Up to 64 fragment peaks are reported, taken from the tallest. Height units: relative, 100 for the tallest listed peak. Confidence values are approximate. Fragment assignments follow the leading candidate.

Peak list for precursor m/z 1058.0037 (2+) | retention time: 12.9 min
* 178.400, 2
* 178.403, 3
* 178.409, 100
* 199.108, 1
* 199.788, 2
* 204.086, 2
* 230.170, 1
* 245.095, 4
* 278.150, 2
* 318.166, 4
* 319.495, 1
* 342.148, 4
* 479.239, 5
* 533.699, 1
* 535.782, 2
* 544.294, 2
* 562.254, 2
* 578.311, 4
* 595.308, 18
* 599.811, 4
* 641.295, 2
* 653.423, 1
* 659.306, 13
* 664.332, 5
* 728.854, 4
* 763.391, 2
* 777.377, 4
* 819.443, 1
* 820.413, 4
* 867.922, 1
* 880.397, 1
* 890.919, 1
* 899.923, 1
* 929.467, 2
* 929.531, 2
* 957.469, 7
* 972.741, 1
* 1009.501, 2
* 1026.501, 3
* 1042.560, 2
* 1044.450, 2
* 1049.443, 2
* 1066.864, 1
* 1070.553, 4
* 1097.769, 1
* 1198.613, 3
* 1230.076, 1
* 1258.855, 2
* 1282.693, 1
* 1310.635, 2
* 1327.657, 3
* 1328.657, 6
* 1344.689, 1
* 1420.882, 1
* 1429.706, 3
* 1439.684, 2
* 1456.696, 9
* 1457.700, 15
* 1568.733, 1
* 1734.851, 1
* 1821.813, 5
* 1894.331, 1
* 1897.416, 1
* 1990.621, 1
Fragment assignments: y_3 at 318.166, int. PPM[+15.9949] at 342.148, b_8 2+ at 535.782, y_5 at 562.254, b_3 at 578.311, y_6-CH4SO at 595.308, b_9 2+ at 599.811, y_6-H2O at 641.295, y_6 at 659.306, b_10 2+ at 664.332, b_11 2+ at 728.854, b_5 at 763.391, b_12 2+ at 777.377, b_6 at 820.413, b_14-NH3 2+ at 890.919, b_7 at 957.469, a_8 at 1042.560, b_8 at 1070.553, b_9 at 1198.613, b_10-NH3 at 1310.635, b_10 at 1327.657, b_11-NH3 at 1439.684, b_11 at 1456.696, b_11 iso1 at 1457.700
Possible peptides:
1. [+304.2071]-TGDANGHLQEEPPM[+15.9949]PTT, probability 98%
PTMs: a TMTpro tag on the N-terminus and oxidation on M14; Chemical formula: C82[13C]7H140N22[15N]2O33S; Monoisotopic mass: 2113.9911 Da; Explained intensity: 40%; Bonds covered: 10 of 16; Source protein: Inositol-3-phosphate synthase 1 (ISYNA1, Q9NPH2); Residues: 542-558; Taxon: Homo sapiens; Precursor neutral mass: 2113.993 Da; Specificity: one end was not made by the enzyme; Residues whose order the peaks leave open: T1-D3, A4-N5, P13-M14, P15-T17

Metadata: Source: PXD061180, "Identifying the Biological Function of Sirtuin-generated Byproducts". The sample was taken from Homo sapiens. Conditions of this sample: strain: HCT116; material: cell lysate; extract: soluble fraction after 48-58 °C heat gradient; multiplexed treatments: water control, O-acetyl-ADP-ribose, ADP-ribose, nicotinamide, NAD, AMP (1 mM each). The proteins underwent trypsin digestion. Measured on Orbitrap Fusion Lumos (HCD).